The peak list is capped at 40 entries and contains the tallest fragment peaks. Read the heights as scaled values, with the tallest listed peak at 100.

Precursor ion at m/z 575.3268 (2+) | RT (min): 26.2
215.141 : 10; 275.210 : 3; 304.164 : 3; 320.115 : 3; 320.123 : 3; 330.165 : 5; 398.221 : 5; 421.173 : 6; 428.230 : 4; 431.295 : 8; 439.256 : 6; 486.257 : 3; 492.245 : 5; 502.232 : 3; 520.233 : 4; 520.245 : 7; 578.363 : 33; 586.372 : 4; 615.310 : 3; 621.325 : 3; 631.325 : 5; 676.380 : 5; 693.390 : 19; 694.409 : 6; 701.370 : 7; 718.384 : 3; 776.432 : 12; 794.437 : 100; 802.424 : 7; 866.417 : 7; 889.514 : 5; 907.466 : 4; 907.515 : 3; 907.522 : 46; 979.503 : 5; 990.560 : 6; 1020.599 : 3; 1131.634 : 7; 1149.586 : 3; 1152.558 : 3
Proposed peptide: ELITDFGVKK (near certain)
Elemental formula: C53H88N12O16
Monoisotopic mass: 1148.6441 Da
Explained intensity: 69%
Bonds covered: 7 of 9
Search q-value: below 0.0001
Protein match: Purine nucleoside phosphorylase DeoD-type (deoD, P0ABP9)
Location: 76-85
Protein's organism: Escherichia coli
Order not shown by the fragments: G7-V8
Peak assignments: 215.141 [a2]; 275.210 [y2]; 304.164 [FGV internal]; 320.123 [DFG internal]; 330.165 [ITD internal]; 421.173 [TDFG internal]; 431.295 [y4]; 439.256 [b4-H2O]; 578.363 [y5]; 693.390 [y6]; 776.432 [y7-H2O]; 794.437 [y7]; 889.514 [y8-H2O]; 907.522 [y8]; 1020.599 [y9]

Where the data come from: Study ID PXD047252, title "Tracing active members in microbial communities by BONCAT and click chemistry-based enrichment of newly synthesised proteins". Species listed for the study: Saccharomyces cerevisiae and Escherichia coli str. K-12 substr. W3110. Recorded for this sample: extract: newly synthesised protein eluate (amino acid-blocked streptavidin beads). Proteins were subjected to digestion with trypsin. Spectra from Bruker Daltonics timsTOF series.